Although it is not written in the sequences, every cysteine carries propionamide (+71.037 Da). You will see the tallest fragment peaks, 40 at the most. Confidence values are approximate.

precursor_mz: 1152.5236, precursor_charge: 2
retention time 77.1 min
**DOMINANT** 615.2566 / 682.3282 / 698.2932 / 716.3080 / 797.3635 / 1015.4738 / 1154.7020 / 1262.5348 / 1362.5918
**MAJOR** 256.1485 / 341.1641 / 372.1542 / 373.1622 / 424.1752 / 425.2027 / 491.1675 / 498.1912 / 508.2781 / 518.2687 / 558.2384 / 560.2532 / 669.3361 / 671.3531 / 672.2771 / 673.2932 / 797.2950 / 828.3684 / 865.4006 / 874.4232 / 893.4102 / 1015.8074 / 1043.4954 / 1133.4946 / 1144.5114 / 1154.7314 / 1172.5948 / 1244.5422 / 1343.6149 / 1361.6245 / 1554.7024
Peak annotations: 508.28 y4, 682.33 y5 +C, 1133.49 y9, 1262.53 y10 +E, 1361.62 y11 +V, 1015.47 y17(2+), 372.15 b3 +[-17.0265]-QYP, 558.24 b4 +W, 615.26 b5 +G, 716.31 b6 +T, 1244.54 y10-H2O, 1343.61 y11-H2O, 865.40 y15-NH3(2+), 698.29 b6-H2O, 797.36 b7-H2O, 341.16 int. PWG, 669.34 int. PWGTVQ
Peptide call: [-17.0265]-QYPWGTVQVENEAHCDFVK
Certainty: 0.99
Competing matches: none in contention
Mods: cyclisation to pyroglutamate on the N-terminus | Molecular formula: C104H146N26O32S | Theoretical neutral mass: 2303.0317 Da | Error: +0.4 ppm | Explained intensity: 50% | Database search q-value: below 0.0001 | Residues whose order the peaks leave open: Q1-Y2, V7-Q8, N11-H14, D16-K19

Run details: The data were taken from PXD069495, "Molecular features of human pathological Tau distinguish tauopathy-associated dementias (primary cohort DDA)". Sample: Homo sapiens. Proteins were subjected to digestion with trypsin. Mass spectrometer: timsTOF Pro.